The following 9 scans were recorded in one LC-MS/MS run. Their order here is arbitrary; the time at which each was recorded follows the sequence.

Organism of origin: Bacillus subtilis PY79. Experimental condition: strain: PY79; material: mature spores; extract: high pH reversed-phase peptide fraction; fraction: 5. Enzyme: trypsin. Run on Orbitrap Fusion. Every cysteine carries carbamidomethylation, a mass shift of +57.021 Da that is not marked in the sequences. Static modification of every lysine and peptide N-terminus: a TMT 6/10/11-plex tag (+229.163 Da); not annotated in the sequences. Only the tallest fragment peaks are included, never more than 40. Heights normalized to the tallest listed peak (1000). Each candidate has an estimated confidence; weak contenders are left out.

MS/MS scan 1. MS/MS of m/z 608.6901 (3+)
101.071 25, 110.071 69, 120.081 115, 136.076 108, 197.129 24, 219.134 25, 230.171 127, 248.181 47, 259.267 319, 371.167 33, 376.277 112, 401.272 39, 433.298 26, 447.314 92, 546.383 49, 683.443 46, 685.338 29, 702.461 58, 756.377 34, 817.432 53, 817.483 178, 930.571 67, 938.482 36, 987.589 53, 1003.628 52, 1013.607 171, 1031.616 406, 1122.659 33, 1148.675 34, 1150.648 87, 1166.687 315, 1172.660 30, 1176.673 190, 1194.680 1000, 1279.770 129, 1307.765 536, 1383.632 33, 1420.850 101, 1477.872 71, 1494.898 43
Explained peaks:
1194.680	b6
1307.765	b7
1031.616	b5
1166.687	a6
1176.673	b6-H2O
817.483	b3
1013.607	b5-H2O
1279.770	a7
230.171	cleaved tag
136.076	imm(Y)
1420.850	b8
1477.872	b9
930.571	b4
702.461	b2
1003.628	a5
219.134	y2
101.071	imm(Q)
Top hit: KDDLTYILGQLS
Certainty: 99%
Eluted at 93.7 min

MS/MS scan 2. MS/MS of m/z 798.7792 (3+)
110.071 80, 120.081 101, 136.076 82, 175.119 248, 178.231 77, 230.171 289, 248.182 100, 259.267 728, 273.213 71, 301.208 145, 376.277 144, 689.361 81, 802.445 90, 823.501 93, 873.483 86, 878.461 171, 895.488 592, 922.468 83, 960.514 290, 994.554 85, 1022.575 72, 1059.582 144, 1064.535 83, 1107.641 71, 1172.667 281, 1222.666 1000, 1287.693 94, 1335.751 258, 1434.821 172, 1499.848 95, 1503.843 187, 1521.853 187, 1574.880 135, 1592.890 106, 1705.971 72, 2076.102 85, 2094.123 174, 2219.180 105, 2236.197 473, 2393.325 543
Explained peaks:
1222.666	b9
895.488	b6
960.514	y9
230.171	cleaved tag
1172.667	y11
1335.751	b10
175.119	y1
1521.853	b12
1503.843	b12-H2O
2094.123	y19
1434.821	b11
878.461	b6-NH3
301.208	b1
1059.582	y10
1574.880	b13-H2O
1592.890	b13
1499.848	y14
1287.693	y12
802.445	y7
873.483	y8
994.554	b7
2076.102	y19-H2O
689.361	y6
1705.971	b14
1107.641	b8
273.213	a1
Top hit: APPREDVIDLVSALQASIDR
Certainty: 99%
Eluted at 103.3 min

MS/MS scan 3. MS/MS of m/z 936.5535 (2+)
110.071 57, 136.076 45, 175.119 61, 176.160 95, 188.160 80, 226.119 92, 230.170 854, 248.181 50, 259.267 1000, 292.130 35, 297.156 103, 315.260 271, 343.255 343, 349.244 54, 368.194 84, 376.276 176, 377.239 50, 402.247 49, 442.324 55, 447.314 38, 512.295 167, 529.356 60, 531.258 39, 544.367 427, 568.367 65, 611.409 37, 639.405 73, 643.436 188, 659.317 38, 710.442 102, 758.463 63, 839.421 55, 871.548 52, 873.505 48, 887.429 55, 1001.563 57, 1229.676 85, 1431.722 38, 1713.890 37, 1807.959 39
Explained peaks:
230.170	cleaved tag
544.367	y3
343.255	b1
315.260	a1
643.436	y4
376.276	y1
297.156	int. PQA
710.442	b5
1229.676	b9
368.194	int. PQAA
639.405	b4
568.367	b3
758.463	y5
1001.563	b7
871.548	y6
873.505	b6
136.076	imm(Y)
531.258	int. PQAAY
659.317	int. PQAAYQ
447.314	y2
611.409	a4
Top hit: LPQAAYQIDVPAK
Certainty: 99%
Eluted at 69.6 min

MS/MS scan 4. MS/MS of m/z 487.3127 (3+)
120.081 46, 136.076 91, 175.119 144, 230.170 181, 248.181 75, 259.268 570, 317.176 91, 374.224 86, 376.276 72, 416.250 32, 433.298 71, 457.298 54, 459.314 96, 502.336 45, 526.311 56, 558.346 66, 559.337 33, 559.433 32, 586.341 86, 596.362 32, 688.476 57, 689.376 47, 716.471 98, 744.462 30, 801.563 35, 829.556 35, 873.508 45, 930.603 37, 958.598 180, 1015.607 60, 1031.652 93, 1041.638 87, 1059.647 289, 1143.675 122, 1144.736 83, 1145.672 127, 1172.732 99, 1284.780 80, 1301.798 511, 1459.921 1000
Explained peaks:
1459.921	precursor
1059.647	b5
230.170	cleaved tag
958.598	b4
175.119	y1
1172.732	b6
716.471	b2
1031.652	a5
1041.638	b5-H2O
1144.736	a6
688.476	a2
873.508	y7
502.336	y4
930.603	a4
829.556	b3
801.563	a3
559.433	a1
744.462	y6
Top hit: KEIETLLR
Certainty: 99%
Eluted at 53.9 min

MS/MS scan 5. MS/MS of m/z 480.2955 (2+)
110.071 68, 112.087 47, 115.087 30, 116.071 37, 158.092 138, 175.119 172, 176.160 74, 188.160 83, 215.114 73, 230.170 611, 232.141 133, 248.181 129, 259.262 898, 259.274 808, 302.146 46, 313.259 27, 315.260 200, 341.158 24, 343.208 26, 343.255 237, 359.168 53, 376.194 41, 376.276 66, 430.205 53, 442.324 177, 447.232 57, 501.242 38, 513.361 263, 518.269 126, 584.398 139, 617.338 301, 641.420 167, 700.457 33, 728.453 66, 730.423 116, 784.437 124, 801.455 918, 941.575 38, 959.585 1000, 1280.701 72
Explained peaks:
959.585	precursor
230.170	cleaved tag
617.338	y7
513.361	b3
343.255	b1
315.260	a1
442.324	b2
175.119	y1
641.420	b5
584.398	b4
158.092	y1-NH3
232.141	y2
518.269	y6
215.114	y2-NH3
728.453	b6
447.232	y5
430.205	y5-NH3
359.168	y4-NH3
112.087	imm(R-NH3)
302.146	y3-NH3
376.194	y4
501.242	y6-NH3
700.457	a6
Top hit: IVAAGSGR
Certainty: 99%
Eluted at 23.7 min

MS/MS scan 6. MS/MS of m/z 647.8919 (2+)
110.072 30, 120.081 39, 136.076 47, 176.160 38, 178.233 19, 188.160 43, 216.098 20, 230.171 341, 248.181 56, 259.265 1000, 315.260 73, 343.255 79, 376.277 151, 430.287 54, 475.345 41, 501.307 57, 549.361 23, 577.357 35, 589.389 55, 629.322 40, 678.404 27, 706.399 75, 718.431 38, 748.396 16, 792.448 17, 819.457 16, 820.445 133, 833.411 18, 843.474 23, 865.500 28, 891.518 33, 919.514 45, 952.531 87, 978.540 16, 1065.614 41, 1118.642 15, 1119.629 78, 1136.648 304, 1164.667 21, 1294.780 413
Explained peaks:
1294.780	precursor
230.171	cleaved tag
376.277	y1
820.445	b5
952.531	y6
343.255	b1
706.399	b4
315.260	a1
589.389	y3
430.287	b2
919.514	b6
475.345	y2
120.081	imm(F)
718.431	y4
577.357	b3
891.518	a6
865.500	y5
678.404	a4
549.361	a3
792.448	a5
Top hit: LSFENVK
Certainty: 99%
Eluted at 57.2 min

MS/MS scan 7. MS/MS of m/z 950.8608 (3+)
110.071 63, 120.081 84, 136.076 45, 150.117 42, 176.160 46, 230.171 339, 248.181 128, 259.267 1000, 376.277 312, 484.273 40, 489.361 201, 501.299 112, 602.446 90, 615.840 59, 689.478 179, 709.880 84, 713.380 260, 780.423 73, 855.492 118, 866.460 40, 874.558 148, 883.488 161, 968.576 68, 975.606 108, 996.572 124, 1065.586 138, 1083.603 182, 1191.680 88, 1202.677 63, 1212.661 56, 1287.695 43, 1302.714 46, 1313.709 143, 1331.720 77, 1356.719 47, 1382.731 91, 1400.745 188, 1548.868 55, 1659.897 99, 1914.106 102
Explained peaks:
230.171	cleaved tag
376.277	y1
713.380	b4
489.361	y2
1400.745	b11-H2O
1083.603	b8
689.478	y4
883.488	b6
874.558	y6
1313.709	b10-H2O
1065.586	b8-H2O
996.572	b7
855.492	a6
501.299	b2
975.606	y7
1659.897	b13
602.446	y3
1191.680	y9
120.081	imm(F)
709.880	b11²⁺
1331.720	b10
968.576	a7
615.840	b9²⁺
1212.661	b9-H2O
1302.714	y10-NH3
484.273	b2-NH3
866.460	b6-NH3
Top hit: RDPDGLISFTSLQSETGQSLLK
Certainty: 99%
Eluted at 85.1 min

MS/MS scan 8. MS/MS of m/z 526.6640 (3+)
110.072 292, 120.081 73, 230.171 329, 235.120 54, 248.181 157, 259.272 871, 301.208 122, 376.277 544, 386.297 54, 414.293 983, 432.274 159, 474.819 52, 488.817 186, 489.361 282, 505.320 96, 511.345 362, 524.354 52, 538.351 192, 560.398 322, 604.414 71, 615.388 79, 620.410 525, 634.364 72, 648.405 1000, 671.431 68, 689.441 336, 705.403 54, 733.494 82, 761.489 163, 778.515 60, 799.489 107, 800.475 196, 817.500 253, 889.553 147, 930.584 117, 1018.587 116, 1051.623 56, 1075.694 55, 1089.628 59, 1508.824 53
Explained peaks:
648.405	b4
414.293	b2
376.277	y1
620.410	a4
511.345	b3
689.441	y4
230.171	cleaved tag
560.398	y3
110.072	imm(H)
489.361	y2
817.500	y5
800.475	y5-NH3
761.489	b5
889.553	b6
301.208	b1
930.584	y6
1018.587	b7
799.489	y5-H2O
733.494	a5
671.431	y4-H2O
1089.628	b8
235.120	int. PH
386.297	a2
Top hit: ALPHLQEALK
Certainty: 99%
Eluted at 55.9 min

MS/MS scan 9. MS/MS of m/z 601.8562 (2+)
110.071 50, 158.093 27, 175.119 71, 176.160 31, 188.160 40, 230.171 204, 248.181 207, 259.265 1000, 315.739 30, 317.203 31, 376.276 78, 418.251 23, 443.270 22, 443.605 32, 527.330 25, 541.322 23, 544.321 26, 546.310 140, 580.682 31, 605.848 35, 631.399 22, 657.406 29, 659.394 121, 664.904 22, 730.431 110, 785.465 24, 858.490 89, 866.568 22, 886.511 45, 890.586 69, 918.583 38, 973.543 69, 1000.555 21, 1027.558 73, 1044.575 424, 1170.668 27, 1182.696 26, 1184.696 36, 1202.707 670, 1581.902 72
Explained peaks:
1202.707	precursor
230.171	cleaved tag
546.310	b3
659.394	b4
730.431	b5
858.490	b6
175.119	y1
886.511	y8
317.203	b1
657.406	y6
158.093	y1-NH3
544.321	y5
785.465	y7
418.251	b2
631.399	a4
Top hit: STQIAQLGR
Certainty: 99%
Eluted at 36.3 min